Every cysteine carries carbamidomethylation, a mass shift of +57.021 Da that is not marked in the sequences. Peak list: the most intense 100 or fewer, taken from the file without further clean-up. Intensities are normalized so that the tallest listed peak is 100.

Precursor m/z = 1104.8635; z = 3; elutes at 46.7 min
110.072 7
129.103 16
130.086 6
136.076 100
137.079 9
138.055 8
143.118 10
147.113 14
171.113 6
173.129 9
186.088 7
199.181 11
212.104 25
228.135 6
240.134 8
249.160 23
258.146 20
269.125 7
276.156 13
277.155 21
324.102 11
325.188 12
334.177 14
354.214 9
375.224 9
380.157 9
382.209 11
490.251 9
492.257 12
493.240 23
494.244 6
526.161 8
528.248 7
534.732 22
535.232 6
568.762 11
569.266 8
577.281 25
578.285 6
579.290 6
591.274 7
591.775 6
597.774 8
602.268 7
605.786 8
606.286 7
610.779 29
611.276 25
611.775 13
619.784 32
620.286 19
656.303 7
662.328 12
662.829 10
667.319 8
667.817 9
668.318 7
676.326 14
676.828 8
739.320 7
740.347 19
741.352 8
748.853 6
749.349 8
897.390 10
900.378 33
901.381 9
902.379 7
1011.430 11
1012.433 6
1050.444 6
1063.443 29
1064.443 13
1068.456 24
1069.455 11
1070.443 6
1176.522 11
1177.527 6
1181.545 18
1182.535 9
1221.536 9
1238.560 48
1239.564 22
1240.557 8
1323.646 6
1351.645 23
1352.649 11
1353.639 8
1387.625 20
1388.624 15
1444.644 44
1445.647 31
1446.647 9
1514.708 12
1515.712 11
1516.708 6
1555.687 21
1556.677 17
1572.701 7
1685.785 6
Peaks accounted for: 147.113: y1 +K, 276.156: y2 +E, 375.224: y3 +V, 490.251: y4 +D, 577.281: y5 +S, 740.347: y6 +Y, 900.378: y7 +C, 1063.443: y8 +Y, 1176.522: y9 +L, 1387.625: y11 +PN, 1444.644: y12 +G, 1572.701: y13 +Q, 1685.785: y14 +I, 258.146: b3 +SLG, 492.257: b5 +PH, 579.290: b6 +S, 739.320: b7 +C, 897.390: b9 +SA, 1011.430: b10 +N, 1068.456: b11 +G, 534.732: b11++, 1181.545: b12 +L, 591.274: b12++, 1238.560: b13 +G, 619.784: b13++, 1351.645: b14 +L, 676.326: b14++, 1514.708: b15 +Y, 129.103: y1-H2O, 130.086: y1-NH3, 1555.687: y13-NH3, 240.134: b3-H2O, 1050.444: b11-H2O, 1221.536: b13-NH3, 610.779: b13-H2O++, 667.319: b14-H2O++, 667.817: b14-NH3++, 748.853: b15-H2O++, 749.349: b15-NH3++, 173.129: a2, 1323.646: a14, 143.118: internal LG-CO, 171.113: internal LG, 186.088: internal AN, 212.104: internal PN, 228.135: internal NL, 249.160: internal LY-CO, 269.125: internal GPN, 277.155: internal LY, 324.102: internal YC, 325.188: internal PNL, 334.177: internal GLY, 382.209: internal GPNL, 526.161: internal CYSD, 110.072: imm H, 136.076: imm Y, 137.079: imm Y 13C, 535.232: b11++ 13C, 578.285: y5 13C, 591.775: b12++ 13C, 611.276: b13-H2O++ 13C, 611.775: b13-H2O++ 13C2, 620.286: b13++ 13C, 668.318: b14-NH3++ 13C, 676.828: b14++ 13C, 741.352: y6 13C, 901.381: y7 13C, 902.379: y7 13C2, 1012.433: b10 13C, 1064.443: y8 13C, 1069.455: b11 13C, 1177.527: y9 13C, 1239.564: b13 13C, 1240.557: b13 13C2, 1352.649: b14 13C, 1388.624: y11 13C, 1445.647: y12 13C, 1446.647: y12 13C2, 1515.712: b15 13C, 1516.708: b15 13C2, 1556.677: y13-NH3 13C
Sequences that fit:
1. SLGPHSCSANGLGLYLIQGPNLYCYSDVEK, 99%
Modified residues: only the fixed ones; Elemental formula: C145H222N38O47S2; Calculated mass: 3311.5591 Da; Mass error: +2.9 ppm; Bonds covered: 24 of 29; Protein match: Hemopexin (HPX, F6X1I8); Location: 412-441; Taxon: Equus caballus; Neutral mass: 3311.569 Da; Order taken from the database: S1-G3, P4-H5, S8-A9, P20-N21

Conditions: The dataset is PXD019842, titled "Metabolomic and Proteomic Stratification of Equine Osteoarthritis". The material is from Equus caballus. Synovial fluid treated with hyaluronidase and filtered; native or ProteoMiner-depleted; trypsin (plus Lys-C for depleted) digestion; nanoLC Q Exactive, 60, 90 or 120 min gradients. The sample: material: synovial fluid; extract: native (no depletion). The peptides result from digestion with trypsin. Which instrument? Q Exactive.